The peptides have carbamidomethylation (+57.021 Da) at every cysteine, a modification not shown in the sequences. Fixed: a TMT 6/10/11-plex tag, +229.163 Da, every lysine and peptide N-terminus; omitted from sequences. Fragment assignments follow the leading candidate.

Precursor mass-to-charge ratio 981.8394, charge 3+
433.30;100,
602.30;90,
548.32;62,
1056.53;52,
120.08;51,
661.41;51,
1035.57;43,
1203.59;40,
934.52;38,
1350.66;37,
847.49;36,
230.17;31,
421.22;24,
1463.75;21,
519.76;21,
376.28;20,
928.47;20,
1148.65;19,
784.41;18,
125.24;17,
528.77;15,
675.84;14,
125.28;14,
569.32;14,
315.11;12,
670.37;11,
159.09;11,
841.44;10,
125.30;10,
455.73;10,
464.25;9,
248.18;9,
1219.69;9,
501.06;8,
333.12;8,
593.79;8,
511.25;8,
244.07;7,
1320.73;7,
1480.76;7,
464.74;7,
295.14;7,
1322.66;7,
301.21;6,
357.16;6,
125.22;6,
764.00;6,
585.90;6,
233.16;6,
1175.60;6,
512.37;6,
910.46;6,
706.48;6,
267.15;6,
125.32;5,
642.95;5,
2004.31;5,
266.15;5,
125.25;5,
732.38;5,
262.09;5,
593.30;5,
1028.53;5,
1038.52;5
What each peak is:
y1: 376.28
y2: 433.30
y3: 548.32
y4: 661.41
y5: 847.49
y6: 934.52
y7: 1035.57
y8: 1148.65
y9: 1219.69
y10: 1320.73
y11: 1480.76
b1: 301.21
b4: 569.32
b5: 670.37
b6: 784.41
b7: 841.44
b8: 928.47
b9: 1056.53
b10: 1203.59
b11: 1350.66
b12: 1463.75
y3-NH3(2+): 266.15
y11-NH3(2+): 732.38
b8-H2O: 910.46
b9-H2O: 1038.52
a9: 1028.53
a10: 1175.60
a11: 1322.66
internal CT-H2O: 244.07
internal CT: 262.09
internal FF-CO: 267.15
internal FF: 295.14
internal CTA-H2O: 315.11
internal CTA: 333.12
immonium F: 120.08
immonium W: 159.09
tag ion: 230.17
Sequence: AGPNTNGSQFFICTAITSWLDGK - 99%
Modifications: only the fixed ones; Chemical formula: C126[13C]8H205N31[15N]2O39S; Monoisotopic mass: 2942.5002 Da; Precursor error: -1.3 ppm; Backbone bonds with an ion: 20 of 22; Protein: Peptidyl-prolyl cis-trans isomerase (LOC115545253, A0A8C4ZFZ2); Organism: Gadus morhua; Precursor neutral mass: 2942.496 Da; Specificity: one end was not made by the enzyme; Stretches of unproven order: G2-N4

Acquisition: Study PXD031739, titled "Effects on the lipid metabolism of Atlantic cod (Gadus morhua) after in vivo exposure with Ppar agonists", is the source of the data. This sample is of Gadus morhua origin. Recorded for this sample: material: liver. The proteins underwent trypsin digestion. Run on Q Exactive, fragmented with HCD.